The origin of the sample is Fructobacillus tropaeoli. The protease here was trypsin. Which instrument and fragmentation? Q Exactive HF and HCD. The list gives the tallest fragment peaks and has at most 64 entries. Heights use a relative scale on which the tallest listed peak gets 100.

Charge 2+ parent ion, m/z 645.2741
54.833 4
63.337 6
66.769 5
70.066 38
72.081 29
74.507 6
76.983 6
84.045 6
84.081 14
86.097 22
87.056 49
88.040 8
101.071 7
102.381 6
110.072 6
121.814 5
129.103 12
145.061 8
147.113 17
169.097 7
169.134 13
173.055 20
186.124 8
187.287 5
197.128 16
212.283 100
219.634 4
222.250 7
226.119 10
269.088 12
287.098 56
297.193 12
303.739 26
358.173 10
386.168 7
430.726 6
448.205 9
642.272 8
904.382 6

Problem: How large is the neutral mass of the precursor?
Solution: Using (m/z − 1.00728) × 2, the mass is 1288.534 Da.

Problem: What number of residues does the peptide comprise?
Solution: Residue count: 12.

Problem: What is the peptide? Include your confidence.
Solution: DGNVFDGHDADK, probability 0.99

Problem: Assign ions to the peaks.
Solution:
V immonium 72.08
K-17 immonium 84.08
N immonium 87.06
a1 88.04
H immonium 110.07
y1-18 129.10
a2 145.06
y1 147.11
b2 173.06
b3-18 269.09
b3 287.10
a4 358.17
b4 386.17
y4 448.21
y8 904.38

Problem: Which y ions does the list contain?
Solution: y1, y4 and y8.

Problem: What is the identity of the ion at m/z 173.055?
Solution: mz=173.055; ion=b2; description=the first 2 residues (DG), charge 1+

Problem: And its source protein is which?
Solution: Glutamine synthetase (FTRO_0021440, A0A3F3GY18), residues 258 to 269.

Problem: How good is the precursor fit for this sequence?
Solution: Against the calculated m/z of 645.2733, the error is +1.3 ppm.